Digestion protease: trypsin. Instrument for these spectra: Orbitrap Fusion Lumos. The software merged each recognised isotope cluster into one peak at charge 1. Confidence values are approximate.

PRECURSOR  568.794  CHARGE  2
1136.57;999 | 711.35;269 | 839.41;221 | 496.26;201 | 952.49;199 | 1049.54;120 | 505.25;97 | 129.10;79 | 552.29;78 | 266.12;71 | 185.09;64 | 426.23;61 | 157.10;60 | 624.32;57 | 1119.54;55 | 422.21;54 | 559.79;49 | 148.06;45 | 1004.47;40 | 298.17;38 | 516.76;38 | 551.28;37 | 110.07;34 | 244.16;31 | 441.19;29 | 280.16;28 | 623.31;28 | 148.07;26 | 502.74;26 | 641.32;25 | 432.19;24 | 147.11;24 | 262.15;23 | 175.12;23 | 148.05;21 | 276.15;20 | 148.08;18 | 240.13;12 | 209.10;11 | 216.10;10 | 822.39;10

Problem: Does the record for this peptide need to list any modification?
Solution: No modification to report.

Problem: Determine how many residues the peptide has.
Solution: 10 amino acid residues.

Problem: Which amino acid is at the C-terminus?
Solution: Arginine, written R.

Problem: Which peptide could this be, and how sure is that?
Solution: SPLQSQPHSR [confident]

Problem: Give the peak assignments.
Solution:
y1 175.12
y2 262.15
y4 496.26
y5 624.32
y6 711.35
y7 839.41
y8 952.49
y9 1049.54
b2 185.09
b3 298.17
b4 426.23
b6 641.32
y7-NH3 822.39
y9-NH3++ 516.76
b3-H2O 280.16
b6-H2O 623.31
a2 157.10
prec-H2O++ 559.79
prec 1136.57
internal-QS 216.10
imm(H) 110.07

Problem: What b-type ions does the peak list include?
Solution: b2, b3, b4 and b6.

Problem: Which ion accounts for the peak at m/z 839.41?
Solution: The identity of the m/z 839.41 peak is y7: the last 7 residues (QSQPHSR), charge 1+.